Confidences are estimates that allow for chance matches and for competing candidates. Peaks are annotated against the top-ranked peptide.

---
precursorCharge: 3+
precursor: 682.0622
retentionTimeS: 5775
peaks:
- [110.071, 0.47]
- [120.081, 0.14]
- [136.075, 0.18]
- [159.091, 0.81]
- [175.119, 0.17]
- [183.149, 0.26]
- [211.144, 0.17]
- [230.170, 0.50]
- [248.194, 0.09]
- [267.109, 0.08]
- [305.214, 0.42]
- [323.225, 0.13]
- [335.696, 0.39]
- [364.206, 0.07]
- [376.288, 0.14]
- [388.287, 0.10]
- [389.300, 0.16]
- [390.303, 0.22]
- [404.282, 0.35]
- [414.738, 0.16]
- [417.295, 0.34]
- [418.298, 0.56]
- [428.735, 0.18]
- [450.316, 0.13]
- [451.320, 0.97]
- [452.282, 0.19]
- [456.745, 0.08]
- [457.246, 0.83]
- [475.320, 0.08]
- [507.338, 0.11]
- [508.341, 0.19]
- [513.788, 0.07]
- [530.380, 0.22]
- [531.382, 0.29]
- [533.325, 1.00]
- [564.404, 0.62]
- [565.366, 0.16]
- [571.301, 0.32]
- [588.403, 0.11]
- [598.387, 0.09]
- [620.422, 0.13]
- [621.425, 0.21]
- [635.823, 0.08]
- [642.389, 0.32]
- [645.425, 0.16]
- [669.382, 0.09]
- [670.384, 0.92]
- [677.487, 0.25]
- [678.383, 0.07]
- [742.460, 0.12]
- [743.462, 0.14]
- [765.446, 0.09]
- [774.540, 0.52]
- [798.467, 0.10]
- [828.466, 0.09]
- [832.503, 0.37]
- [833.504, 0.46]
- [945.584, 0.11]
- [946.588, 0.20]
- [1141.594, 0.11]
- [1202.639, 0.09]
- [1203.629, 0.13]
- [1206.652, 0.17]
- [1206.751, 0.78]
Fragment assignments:
- 451.320: y1
- 564.404: y2
- 404.282: b1
- 533.325: b2
- 670.384: b3
- 335.696: b3 2+
- 428.735: b4 2+
- 457.246: b5 2+
- 513.788: b6 2+
- 376.288: a1
- 642.389: a3
- 267.109: internal-EH
- 110.071: imm. H
- 159.091: imm. W
- 305.214: whole tag
Match: [TMTpro]-VEHWGLEEPVLK[TMTpro]
Probability correct: 99%
PTMs: a TMTpro tag on the N-terminus and a TMTpro tag on K12
Chemical formula: C83[13C]14H152N18[15N]4O25
Calculated mass: 2043.1650 Da
Error: -0.1 ppm
Matched intensity: 44%
Observed mass: 2043.165 Da

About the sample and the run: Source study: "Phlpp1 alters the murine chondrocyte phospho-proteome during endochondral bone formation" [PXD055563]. Material from Mus musculus was analysed. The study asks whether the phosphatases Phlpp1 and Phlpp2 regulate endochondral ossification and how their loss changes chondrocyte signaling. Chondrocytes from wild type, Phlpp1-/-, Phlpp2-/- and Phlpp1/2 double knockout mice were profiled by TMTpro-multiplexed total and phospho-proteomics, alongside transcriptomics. Recorded for this sample: material: chondrocytes; extract: total protein (unenriched); fraction: 05. The digestion used trypsin. Instrument: Orbitrap Fusion Lumos.